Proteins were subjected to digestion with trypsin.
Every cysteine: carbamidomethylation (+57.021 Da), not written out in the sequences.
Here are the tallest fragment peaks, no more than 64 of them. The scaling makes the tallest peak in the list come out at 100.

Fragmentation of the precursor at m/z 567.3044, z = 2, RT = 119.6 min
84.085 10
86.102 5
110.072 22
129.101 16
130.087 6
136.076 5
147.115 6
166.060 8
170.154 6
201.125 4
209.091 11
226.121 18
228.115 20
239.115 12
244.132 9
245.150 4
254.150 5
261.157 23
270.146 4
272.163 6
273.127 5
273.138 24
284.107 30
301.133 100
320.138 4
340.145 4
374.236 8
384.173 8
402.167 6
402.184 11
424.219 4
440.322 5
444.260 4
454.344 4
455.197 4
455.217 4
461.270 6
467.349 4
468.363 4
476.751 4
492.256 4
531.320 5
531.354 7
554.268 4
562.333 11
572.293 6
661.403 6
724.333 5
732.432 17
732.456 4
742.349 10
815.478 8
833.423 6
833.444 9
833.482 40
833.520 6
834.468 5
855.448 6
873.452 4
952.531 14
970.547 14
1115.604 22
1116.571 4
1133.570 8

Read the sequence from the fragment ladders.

Converting the precursor at m/z 567.3044 (2+) to neutral mass gives 1132.594 Da.

y-ion series, C-terminus onward, starting at 19.018 (water plus a proton):
y1 147.115: +128.097 = K
y2 261.157: +114.042 = N
y3 374.236: +113.079 = L/I
y4 461.270: +87.034 = S
y5 562.333: +101.063 = T
y6 661.403: +99.070 = V
y7 732.432: +71.029 = A
y8 833.482: +101.050 = T
y9 970.547: +137.065 = H
Subtract the last y ion from the whole peptide (MH+): 163.05 = Y

b ladder as read from the N-terminus, with a proton (1.007) as the base:
b2 301.133: +300.126 = a gap consistent with H + Y, or N + W
b3 402.184: +101.051 = T
b5 572.293: +170.109 = a gap consistent with A + V, or G + L/I
b ion 873.452: +301.159 = an unread stretch
Taking water and the last b ion from MH+ leaves 242.14 = a gap consistent with E + L/I, or K + N

With a calculated mass of 1132.588 Da, YHTAVTSLNK is the matched peptide. The ladders do not distinguish L from I.

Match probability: 99%
Peak labels: y1 (147.115), y2 (261.157), y3 (374.236), y4 (461.270), y5 (562.333), y6 (661.403), y7 (732.432), y8 (833.482), y9 (970.547), b2 (301.133), b3 (402.184), b5 (572.293), b8 (873.452), y1-H2O (129.101), y1-NH3 (130.087), y2-NH3 (244.132), y4-NH3 (444.260), y8-H2O (815.478), y9-H2O (952.531), b3-H2O (384.173), b4-H2O (455.197), b5-H2O (554.268), b7-H2O (742.349), b8-H2O (855.448), a2 (273.138), VT internal (201.125), HT internal (239.115), TAV-H2O internal (254.150), TAV internal (272.163), imm(H) (110.072), imm(Y) (136.076)